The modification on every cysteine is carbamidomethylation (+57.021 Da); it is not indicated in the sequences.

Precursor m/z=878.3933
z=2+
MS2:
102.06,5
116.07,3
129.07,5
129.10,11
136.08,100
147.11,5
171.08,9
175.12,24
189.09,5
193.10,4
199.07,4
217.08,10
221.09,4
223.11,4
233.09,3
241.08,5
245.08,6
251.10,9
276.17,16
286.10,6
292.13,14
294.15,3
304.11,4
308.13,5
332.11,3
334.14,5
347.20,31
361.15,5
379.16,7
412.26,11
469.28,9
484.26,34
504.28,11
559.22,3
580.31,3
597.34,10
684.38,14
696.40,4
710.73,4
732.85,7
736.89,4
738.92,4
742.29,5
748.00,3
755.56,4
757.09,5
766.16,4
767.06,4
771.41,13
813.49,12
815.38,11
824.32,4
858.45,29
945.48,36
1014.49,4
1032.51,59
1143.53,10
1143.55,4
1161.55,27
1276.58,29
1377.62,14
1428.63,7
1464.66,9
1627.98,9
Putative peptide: AGYSTDESSSSSLHATR (firm)
Chemical formula: C70H110N22O31 | Monoisotopic mass: 1754.7707 Da | Precursor error: +0.7 ppm | Matched intensity: 77% | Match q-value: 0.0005 | Neutral mass: 1754.772 Da | Residues whose order the peaks leave open: A1-G2
Ions assigned: imm E = 102.06, b(2) = 129.07, imm Y = 136.08, int ST-H2O = 171.08, y(1) = 175.12, int ST = 189.09, int GY-CO = 193.10, int TD-H2O = 199.07, int TD = 217.08, int GY = 221.09, int YS-CO = 223.11, int YS-H2O = 233.09, int DE = 245.08, int YS = 251.10, y(2) = 276.17, int STD-H2O = 286.10, b(3) = 292.13, int STD = 304.11, int GYS = 308.13, int DES = 332.11, y(3) = 347.20, b(4)-H2O = 361.15, b(4) = 379.16, y(4) = 484.26, y(5) = 597.34, y(6) = 684.38, y(7) = 771.41, y(8) = 858.45, y(9) = 945.48, y(10) = 1032.51, y(11)-H2O = 1143.53, y(11) = 1161.55, y(12) = 1276.58, y(13) = 1377.62, y(14) = 1464.66

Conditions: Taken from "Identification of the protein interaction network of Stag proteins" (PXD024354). Species: Homo sapiens. Sample details: strain: HCT116 RAD21-mAID-mClover OsTIR1; material: chromatin-bound protein immunoprecipitate. Proteolytic enzyme: trypsin. Spectrometer: Q Exactive. Charge deconvolution was applied to those fragments whose charge was readable.